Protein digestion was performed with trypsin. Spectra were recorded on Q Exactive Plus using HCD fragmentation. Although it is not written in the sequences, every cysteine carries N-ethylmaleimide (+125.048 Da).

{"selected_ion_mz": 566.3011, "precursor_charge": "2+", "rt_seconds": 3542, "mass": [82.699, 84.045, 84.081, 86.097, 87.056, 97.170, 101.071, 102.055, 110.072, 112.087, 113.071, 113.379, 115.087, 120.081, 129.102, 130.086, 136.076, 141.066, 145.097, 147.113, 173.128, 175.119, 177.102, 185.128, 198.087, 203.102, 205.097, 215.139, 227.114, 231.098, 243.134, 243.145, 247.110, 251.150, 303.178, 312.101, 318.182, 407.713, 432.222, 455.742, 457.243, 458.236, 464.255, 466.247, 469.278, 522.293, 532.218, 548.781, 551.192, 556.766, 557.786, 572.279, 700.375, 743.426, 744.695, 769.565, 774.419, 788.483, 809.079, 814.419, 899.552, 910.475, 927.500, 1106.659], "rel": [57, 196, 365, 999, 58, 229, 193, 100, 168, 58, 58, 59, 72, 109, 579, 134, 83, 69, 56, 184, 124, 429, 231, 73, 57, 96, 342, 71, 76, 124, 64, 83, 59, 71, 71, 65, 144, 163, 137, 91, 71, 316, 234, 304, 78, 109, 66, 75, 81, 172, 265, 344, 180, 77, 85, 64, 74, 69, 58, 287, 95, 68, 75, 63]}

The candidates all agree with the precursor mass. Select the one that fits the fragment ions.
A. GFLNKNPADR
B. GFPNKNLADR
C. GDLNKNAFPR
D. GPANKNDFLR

Pick A, GFLNKNPADR. Matches among the b and y ions: 11 for A, 4 for B, 1 for C and 1 for D.

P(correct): 99%
Ions assigned:
m/z 84.081: immonium K-NH3
m/z 86.097: immonium L/I
m/z 87.056: immonium N
m/z 112.087: immonium R-NH3
m/z 120.081: immonium F
m/z 175.119: y1
m/z 177.102: a2
m/z 205.097: b2
m/z 243.145: internal NK
m/z 318.182: b3
m/z 407.713: y7++
m/z 432.222: b4
m/z 455.742: y8-NH3++
m/z 458.236: y4
m/z 464.255: y8++
m/z 557.786: prec-NH3++
m/z 572.279: y5
m/z 700.375: y6
m/z 814.419: y7
m/z 910.475: y8-NH3
m/z 927.500: y8